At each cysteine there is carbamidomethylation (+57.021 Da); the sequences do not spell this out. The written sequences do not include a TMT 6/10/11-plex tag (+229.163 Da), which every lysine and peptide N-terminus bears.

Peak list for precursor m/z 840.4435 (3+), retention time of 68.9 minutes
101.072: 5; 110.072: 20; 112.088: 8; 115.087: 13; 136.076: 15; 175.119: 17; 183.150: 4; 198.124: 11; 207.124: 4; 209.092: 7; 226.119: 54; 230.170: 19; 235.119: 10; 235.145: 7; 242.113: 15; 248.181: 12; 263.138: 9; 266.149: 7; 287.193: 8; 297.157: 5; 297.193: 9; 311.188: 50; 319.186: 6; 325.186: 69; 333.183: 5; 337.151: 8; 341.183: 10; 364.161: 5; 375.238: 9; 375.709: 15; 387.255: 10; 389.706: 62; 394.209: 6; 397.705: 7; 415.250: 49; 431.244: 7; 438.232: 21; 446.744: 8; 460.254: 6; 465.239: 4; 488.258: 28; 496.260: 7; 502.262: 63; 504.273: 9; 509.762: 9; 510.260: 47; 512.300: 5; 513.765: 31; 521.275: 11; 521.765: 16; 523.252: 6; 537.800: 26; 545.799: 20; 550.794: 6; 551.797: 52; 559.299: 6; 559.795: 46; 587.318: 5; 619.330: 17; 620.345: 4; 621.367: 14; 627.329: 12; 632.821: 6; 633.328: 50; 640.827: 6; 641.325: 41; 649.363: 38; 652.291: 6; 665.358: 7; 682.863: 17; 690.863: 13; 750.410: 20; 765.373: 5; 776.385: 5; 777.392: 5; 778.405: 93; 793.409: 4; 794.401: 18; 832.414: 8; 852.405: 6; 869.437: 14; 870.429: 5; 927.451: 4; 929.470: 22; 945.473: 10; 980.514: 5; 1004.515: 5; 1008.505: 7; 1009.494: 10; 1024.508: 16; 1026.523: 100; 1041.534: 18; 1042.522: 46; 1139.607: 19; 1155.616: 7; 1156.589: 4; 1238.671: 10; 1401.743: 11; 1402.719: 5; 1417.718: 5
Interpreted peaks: no ion series assigned
Peptide candidates: unknown
Precursor neutral mass: 2518.309 Da

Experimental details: The sample comes from Felis catus. Proteins were proteolysed with trypsin. The data come from Q Exactive.